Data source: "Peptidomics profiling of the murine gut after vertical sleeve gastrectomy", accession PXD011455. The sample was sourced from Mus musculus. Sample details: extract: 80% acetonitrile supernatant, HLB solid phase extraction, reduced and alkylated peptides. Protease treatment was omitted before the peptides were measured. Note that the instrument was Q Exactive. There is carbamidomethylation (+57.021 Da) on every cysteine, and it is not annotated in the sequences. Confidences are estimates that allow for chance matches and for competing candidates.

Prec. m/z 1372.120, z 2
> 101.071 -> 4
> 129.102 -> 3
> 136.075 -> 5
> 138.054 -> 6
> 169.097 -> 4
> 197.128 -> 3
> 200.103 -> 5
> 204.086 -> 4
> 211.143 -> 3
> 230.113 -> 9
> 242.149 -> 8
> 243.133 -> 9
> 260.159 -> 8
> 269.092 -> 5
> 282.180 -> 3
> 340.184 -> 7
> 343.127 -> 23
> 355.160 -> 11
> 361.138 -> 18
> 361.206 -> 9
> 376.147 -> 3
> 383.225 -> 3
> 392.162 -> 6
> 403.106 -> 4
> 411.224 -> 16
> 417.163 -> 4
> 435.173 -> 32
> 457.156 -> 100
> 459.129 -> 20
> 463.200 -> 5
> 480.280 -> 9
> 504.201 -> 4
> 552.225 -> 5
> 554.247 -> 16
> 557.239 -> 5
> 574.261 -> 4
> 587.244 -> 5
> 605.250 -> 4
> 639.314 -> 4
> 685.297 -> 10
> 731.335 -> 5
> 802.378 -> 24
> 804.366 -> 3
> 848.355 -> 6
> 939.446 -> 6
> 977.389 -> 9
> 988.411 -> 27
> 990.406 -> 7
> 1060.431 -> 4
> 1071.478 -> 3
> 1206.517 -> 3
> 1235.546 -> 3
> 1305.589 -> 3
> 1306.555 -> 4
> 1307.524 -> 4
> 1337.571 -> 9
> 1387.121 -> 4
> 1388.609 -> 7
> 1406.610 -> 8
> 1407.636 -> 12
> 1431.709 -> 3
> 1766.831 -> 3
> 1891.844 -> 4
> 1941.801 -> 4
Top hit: APLEPMYPGDYATPEQMAQYETQL (very likely, 90%)
PTMs: none
Chemical formula: C122H179N27O41S2
Cleavages seen: 11 of 23
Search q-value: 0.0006
From protein: Pancreatic polypeptide prohormone (Ppy, P10601)
Species: Mus musculus
Measured neutral mass: 2742.225 Da
Stretches of unproven order: A1-P2, P5-M6, P8-D10, Y11-A12, P14-M17, A18-E21, Q23-L24
Identified fragments:
- b7, 802.378
- b4, 411.224
- y2-NH3, 243.133
- y3, 361.206
- y2, 260.159
- b13, 1406.610
- y2-H2O, 242.149
- b13-H2O, 1388.609
- imm. Y, 136.075
- b6, 639.314
- imm. Q, 101.071
- b2, 169.097
- b17, 1891.844
- a4, 383.225
- b10, 1071.478
- b12, 1305.589
- b3, 282.180